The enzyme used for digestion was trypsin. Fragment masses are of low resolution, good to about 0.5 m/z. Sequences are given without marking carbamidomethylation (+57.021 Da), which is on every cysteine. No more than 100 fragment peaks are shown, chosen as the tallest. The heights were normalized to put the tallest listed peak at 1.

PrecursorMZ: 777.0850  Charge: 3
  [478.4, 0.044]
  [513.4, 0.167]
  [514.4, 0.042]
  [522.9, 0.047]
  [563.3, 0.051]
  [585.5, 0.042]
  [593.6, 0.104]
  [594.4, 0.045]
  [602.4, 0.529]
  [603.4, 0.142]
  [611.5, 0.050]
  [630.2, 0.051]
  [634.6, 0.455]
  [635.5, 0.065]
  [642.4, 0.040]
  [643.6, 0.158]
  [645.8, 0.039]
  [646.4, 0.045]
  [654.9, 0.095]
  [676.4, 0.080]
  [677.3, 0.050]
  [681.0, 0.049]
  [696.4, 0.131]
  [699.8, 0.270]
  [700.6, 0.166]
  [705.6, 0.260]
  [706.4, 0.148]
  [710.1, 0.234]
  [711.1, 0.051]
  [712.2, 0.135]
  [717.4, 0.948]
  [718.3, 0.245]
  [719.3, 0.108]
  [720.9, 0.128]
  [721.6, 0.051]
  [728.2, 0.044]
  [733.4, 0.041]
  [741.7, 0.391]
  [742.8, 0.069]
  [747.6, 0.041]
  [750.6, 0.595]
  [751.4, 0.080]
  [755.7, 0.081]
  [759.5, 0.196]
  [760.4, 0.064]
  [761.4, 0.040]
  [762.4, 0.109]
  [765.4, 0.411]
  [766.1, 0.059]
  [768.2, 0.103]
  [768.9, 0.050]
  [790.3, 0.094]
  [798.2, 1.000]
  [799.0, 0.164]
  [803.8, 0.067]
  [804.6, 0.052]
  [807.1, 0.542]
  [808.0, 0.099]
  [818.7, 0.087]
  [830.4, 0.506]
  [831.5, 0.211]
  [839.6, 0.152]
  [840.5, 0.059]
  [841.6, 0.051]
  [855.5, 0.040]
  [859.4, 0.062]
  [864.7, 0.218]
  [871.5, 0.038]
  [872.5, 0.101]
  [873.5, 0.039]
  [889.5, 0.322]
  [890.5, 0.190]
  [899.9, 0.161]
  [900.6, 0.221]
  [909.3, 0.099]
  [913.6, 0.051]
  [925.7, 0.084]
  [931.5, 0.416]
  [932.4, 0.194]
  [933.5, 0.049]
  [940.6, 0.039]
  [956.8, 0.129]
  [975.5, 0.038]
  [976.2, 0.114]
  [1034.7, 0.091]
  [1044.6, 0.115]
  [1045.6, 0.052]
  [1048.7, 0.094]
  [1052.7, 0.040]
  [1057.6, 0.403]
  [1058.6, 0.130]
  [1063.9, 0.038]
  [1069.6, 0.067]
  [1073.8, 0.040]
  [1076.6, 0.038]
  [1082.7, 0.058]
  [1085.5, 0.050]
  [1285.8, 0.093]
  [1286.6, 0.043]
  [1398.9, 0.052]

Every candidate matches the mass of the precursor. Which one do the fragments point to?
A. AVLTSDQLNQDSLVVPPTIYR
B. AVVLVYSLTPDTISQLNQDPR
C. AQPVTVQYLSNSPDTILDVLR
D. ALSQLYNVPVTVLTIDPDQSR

Answer: D

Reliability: very strong
Annotation: 513.4 b5 | 514.4 b5 13C | 602.4 y5 | 603.4 y5 13C | 634.6 b12-H2O++ | 643.6 b12++ | 676.4 b6 | 699.8 b13++ | 717.4 y6 | 718.3 y6 13C | 720.9 y13++ | 741.7 b14-H2O++ | 750.6 b14++ | 798.2 b15-H2O++ | 807.1 b15++ | 830.4 y7 | 831.5 y7 13C | 864.7 b16++ | 871.5 b8-H2O | 872.5 b8-NH3 | 873.5 b8-NH3 13C | 889.5 b8 | 890.5 b8 13C | 909.3 y16++ | 931.5 y8 | 932.4 y8 13C | 1034.7 b19++ | 1044.6 y9 | 1045.6 y9 13C | 1285.8 b12 | 1398.9 b13